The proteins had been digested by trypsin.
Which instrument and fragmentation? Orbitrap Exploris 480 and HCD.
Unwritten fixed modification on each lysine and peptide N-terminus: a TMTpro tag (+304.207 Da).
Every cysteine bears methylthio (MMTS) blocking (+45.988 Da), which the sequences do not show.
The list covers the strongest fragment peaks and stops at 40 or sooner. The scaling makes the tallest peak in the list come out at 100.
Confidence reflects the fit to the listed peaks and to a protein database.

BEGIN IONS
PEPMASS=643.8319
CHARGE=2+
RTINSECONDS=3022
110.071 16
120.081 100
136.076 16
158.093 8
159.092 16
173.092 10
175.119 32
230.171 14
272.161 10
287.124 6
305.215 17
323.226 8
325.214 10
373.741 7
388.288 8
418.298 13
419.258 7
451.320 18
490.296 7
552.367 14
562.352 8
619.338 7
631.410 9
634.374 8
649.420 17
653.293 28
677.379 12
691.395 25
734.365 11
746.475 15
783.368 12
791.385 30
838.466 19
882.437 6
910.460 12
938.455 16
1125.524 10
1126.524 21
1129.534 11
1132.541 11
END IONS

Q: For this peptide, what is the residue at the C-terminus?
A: Arginine, written R.

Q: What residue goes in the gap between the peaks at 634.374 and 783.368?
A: The gap equals 148.994 and corresponds to cysteine (C) with methylthio (MMTS) blocking, which has a residue mass of 148.997.

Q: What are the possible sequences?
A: LTDCVVMR
Estimated confidence: 0.98

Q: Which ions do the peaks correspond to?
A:
| m/z | ion |
|---|---|
| 175.119 | y1 |
| 653.293 | y5 |
| 418.298 | b1 |
| 634.374 | b3 |
| 783.368 | b4 |
| 882.437 | b5 |
| 158.093 | y1-17 |
| 305.215 | tag ion |

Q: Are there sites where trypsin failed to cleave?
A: No site was missed.

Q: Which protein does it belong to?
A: Heterogeneous nuclear ribonucleoprotein A1 (HNRNPA1, P09651), residues 40 to 47; it is shared, with other genes numbering 4.

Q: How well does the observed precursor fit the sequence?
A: Theoretical m/z = 643.8331, thus error = -1.9 ppm.

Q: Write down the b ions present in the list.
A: b1, b3, b4 and b5.